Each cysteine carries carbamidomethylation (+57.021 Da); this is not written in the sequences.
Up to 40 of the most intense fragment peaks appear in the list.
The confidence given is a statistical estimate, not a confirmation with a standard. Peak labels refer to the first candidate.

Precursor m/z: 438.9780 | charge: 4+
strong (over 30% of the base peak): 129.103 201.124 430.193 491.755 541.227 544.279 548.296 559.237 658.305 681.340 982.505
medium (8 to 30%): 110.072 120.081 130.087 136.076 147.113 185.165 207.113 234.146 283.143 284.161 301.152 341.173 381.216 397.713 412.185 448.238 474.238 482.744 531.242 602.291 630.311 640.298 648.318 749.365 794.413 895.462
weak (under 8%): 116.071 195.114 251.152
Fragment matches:
y1	147.113
y2	234.146
y3	381.216
y4	544.279
y5	681.340
y5++	341.173
y6	794.413
y6++	397.713
y7	895.462
y7++	448.238
y8	982.505
y8++	491.755
y9++	548.296
b3	301.152
b4	430.193
b5	559.237
b6	658.305
y1-H2O	129.103
y1-NH3	130.087
y8-H2O++	482.744
b3-H2O	283.143
b4-H2O	412.185
b5-H2O	541.227
b6-H2O	640.298
a5	531.242
a6	630.311
int IS	201.124
int LH	251.152
immonium H	110.072
immonium F	120.081
immonium Y	136.076
Proposed peptides:
* KGDEEVISTLHYFSK (0.99)
Modifications: none | Precursor mass error: +5.6 ppm | Share of listed intensity explained: 88% | Neutral mass: 1751.883 Da | Stretches of unproven order: K1-D3

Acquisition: Origin (species): Homo sapiens. MS2 fragmentation method: HCD.